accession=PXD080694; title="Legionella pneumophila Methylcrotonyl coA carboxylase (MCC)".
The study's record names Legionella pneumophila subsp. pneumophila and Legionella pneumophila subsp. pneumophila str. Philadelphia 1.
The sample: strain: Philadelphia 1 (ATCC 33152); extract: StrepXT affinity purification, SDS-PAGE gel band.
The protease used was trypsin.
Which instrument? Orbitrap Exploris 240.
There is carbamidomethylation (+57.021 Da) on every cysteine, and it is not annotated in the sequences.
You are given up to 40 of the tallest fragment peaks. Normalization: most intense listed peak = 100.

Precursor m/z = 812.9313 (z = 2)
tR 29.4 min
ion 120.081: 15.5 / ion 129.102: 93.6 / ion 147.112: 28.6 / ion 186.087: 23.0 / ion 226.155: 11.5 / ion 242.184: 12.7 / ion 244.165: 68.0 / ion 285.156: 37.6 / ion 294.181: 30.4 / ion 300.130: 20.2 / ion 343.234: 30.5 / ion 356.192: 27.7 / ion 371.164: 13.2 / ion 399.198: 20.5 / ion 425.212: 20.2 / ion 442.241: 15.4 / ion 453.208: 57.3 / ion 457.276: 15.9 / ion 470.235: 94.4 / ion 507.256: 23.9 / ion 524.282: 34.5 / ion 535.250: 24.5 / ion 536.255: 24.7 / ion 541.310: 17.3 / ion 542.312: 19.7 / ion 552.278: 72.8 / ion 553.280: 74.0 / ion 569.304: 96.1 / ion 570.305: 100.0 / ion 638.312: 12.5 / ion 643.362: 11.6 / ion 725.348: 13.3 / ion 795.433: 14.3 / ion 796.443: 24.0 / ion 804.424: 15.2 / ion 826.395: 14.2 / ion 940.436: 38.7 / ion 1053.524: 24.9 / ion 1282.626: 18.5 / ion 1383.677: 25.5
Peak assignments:
| m/z | ion |
|---|---|
| 120.081 | imm(F) |
| 129.102 | y1-18 |
| 147.112 | y1 |
| 242.184 | b2 |
| 294.181 | y2 |
| 343.234 | b3 |
| 356.192 | internal QIN |
| 442.241 | b8-17^2 |
| 638.312 | y5 |
| 725.348 | y6 |
| 804.424 | precursor-17^2 |
| 826.395 | y7 |
| 940.436 | y8 |
| 1053.524 | y9 |
| 1282.626 | y11 |
| 1383.677 | y12 |
Assignment: KLTTQINTSSQEFK, 99%
PTMs: none; Theoretical neutral mass: 1623.8468 Da; Error: +0.8 ppm; Backbone bonds with an ion: 9 of 13; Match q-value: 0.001; Protein: Propionyl CoA carboxylase beta subunit (lpg1827, Q5ZUH1); Position in protein: 3-16; Organism: Legionella pneumophila